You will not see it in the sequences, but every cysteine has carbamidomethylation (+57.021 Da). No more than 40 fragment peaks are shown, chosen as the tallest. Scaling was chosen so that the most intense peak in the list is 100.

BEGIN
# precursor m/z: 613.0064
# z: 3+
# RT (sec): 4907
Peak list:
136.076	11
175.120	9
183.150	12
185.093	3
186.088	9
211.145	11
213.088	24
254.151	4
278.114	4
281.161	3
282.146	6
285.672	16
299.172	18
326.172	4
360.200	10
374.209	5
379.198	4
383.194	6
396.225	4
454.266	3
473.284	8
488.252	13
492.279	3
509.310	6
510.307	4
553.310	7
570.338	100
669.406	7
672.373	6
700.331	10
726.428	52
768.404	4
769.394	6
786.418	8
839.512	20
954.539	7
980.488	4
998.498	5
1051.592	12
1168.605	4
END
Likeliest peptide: QGIPLYNPDIGVPLGQR (very strong)
Elemental formula: C83H133N23O24 | Calculated mass: 1835.9894 Da | Explained intensity: 98% | Cleavages seen: 14 of 16 | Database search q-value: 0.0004 | Stretches of unproven order: Q1-G2, G15-Q16
Interpreted peaks: 570.338: y5; 726.428: y7; 213.088: int(PD); 839.512: y8; 299.172: b3; 285.672: y5^2; 488.252: int(PLYN); 183.150: int(IP-CO); 1051.592: y10; 136.076: imm. Y; 211.145: int(IP); 700.331: int(PLYNPD); 360.200: y3; 186.088: b2; 175.120: y1; 473.284: y4; 786.418: b7; 553.310: y5-NH3; 954.539: y9; 669.406: y6; 672.373: b6; 282.146: b3-NH3; 769.394: b7-NH3; 509.310: b5; 383.194: int(PDIG); 374.209: int(PLY); 998.498: b9; 278.114: int(YN); 980.488: b9-H2O; 396.225: b4; 1168.605: b11; 326.172: int(PDI); 768.404: b7-H2O; 379.198: b4-NH3; 254.151: int(GVP); 281.161: b3-H2O; 492.279: b5-NH3; 185.093: int(PD-CO)

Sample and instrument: Sample organism: Methanococcus maripaludis. Recorded for this sample: strain: JJ (DSM 2067); genome: CP026606; material: cells; medium: McSe medium. For digestion, trypsin was used. Instrument: Q Exactive (fragmentation by HCD).